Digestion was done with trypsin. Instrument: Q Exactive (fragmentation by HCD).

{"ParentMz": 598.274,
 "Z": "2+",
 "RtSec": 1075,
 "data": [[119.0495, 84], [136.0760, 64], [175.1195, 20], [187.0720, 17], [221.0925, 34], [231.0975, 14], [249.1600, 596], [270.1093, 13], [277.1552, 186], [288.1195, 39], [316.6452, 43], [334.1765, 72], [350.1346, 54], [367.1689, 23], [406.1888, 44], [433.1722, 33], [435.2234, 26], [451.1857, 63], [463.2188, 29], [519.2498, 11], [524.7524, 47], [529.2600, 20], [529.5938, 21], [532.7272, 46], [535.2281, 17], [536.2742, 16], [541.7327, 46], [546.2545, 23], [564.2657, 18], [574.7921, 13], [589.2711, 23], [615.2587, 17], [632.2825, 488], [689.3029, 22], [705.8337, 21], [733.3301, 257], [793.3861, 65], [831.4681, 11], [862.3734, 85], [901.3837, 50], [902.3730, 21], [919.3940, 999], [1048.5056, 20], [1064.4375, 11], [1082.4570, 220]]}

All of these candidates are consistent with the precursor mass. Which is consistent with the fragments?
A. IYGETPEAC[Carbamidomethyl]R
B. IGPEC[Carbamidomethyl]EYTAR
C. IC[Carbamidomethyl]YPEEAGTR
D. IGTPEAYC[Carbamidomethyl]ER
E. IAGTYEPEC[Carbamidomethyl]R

The answer is IYGETPEAC[Carbamidomethyl]R, option A. How many b and y ions match? 15 for A, 3 for B, 3 for C, 3 for D and 3 for E.

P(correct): 0.99
Assigned peaks: 919.3940 is y8 | 249.1600 is a2 | 632.2825 is y5 | 733.3301 is y6 | 1082.4570 is y9 | 277.1552 is b2 | 862.3734 is y7 | 334.1765 is b3 | 136.0760 is imm(Y) | 451.1857 is YGET internal | 350.1346 is YGE internal | 901.3837 is y8-18 | 532.7272 is y9-18^2 | 541.7327 is y9^2 | 406.1888 is y3 | 316.6452 is y5^2 | 288.1195 is GET internal | 221.0925 is YG internal | 463.2188 is b4 | 435.2234 is a4 | 367.1689 is y6^2 | 589.2711 is parent-18^2 | 546.2545 is b5-18 | 902.3730 is y8-17 | 175.1195 is y1 | 564.2657 is b5 | 535.2281 is y4 | 615.2587 is y5-17 | 187.0720 is GE internal | 536.2742 is a5 | 231.0975 is ET internal | 270.1093 is GET-18 internal | 1064.4375 is y9-18